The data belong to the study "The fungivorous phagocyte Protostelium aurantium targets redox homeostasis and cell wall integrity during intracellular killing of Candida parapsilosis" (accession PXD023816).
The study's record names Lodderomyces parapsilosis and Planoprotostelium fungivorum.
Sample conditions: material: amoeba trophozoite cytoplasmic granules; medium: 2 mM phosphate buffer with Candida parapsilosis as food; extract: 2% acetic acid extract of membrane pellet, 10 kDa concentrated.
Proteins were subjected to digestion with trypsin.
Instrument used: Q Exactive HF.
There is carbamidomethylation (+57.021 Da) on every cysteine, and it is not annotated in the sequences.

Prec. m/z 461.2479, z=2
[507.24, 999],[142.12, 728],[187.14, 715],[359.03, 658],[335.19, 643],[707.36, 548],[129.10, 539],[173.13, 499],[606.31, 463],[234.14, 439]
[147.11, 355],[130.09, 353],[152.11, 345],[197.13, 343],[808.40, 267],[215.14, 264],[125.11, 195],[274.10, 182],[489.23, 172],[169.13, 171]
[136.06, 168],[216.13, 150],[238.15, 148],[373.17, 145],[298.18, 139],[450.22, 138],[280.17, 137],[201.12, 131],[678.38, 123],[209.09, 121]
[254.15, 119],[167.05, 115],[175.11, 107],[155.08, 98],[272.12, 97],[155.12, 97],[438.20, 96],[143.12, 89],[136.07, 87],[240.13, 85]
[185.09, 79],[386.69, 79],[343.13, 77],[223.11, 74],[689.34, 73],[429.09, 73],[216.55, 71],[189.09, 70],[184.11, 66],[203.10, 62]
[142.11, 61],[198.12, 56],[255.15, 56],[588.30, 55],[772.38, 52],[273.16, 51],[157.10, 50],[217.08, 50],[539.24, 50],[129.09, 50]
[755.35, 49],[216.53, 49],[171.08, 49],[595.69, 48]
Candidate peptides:
#1 LTTVGDTSK, probability 99%
Molecular formula: C38H68N10O16; Precursor mass error: -0.2 ppm; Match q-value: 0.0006; From protein: Glucose/sorbosone dehydrogenase domain-containing protein (PROFUN_12337, A0A2P6N9E8); Protein positions: 361-369; Taxon: Planoprotostelium fungivorum; Stretches of unproven order: none
Annotated peaks:
* 147.11 = y1 +K
* 234.14 = y2 +S
* 335.19 = y3 +T
* 450.22 = y4 +D
* 507.24 = y5 +G
* 606.31 = y6 +V
* 707.36 = y7 +T
* 808.40 = y8 +T
* 215.14 = b2 +LT
* 129.10 = y1-H2O
* 130.09 = y1-NH3
* 216.13 = y2-H2O
* 489.23 = y5-H2O
* 588.30 = y6-H2O
* 689.34 = y7-H2O
* 197.13 = b2-H2O
* 298.18 = b3-H2O
* 187.14 = a2
* 157.10 = VG internal
* 171.08 = TS-H2O internal
* 173.13 = TV-CO internal
* 175.11 = TT-CO internal
* 185.09 = TT-H2O internal
* 189.09 = TS internal
* 201.12 = TV internal
* 203.10 = TT internal
* 217.08 = DT internal
* 272.12 = VGD internal
* 274.10 = GDT internal
* 373.17 = TVGD internal